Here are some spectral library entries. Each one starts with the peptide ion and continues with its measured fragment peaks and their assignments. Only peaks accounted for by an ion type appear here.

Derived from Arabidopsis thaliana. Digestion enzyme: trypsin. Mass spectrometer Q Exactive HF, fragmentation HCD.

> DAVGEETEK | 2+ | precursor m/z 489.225
(72.081 999) <immonium V>;
(74.061 228) <immonium T>;
(84.045 396) <immonium E-H2O>;
(84.081 508) <immonium K-NH3>;
(88.040 82) <a1>;
(102.056 275) <immonium E>;
(129.103 483) <y1-H2O>;
(130.086 227) <y1-NH3>;
(147.113 337) <y1>;
(159.077 637) <a2>;
(169.061 73) <b2-H2O>;
(187.072 527) <b2>;
(258.145 203) <a3>;
(276.156 92) <y2>;
(377.205 124) <y3>;
(480.217 60) <p-H2O²⁺>;
(506.246 93) <y4>;
(692.310 363) <y6>
Reliability: 0.99